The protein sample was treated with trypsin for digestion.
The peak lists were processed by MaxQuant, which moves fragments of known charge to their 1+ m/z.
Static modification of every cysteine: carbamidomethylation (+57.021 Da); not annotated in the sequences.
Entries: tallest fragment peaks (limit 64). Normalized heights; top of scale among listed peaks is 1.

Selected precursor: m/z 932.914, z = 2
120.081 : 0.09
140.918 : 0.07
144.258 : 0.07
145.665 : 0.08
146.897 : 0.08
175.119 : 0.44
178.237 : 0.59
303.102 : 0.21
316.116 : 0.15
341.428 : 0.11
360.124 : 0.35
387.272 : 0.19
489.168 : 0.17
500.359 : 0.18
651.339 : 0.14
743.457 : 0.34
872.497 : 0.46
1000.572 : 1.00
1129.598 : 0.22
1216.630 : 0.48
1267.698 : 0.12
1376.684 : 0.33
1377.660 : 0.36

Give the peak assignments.
ion	m/z
y9	1000.572
y11	1216.630
y7	872.497
y1	175.119
b3	360.124
y6	743.457
y12	1376.684
y10	1129.598
b2	303.102
y3	387.272
y4	500.359
b4	489.168
EGE internal	316.116

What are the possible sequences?
[Acetyl]-MEGECSEGAEGWLLVR, probability 99%

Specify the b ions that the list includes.
b2, b3 and b4.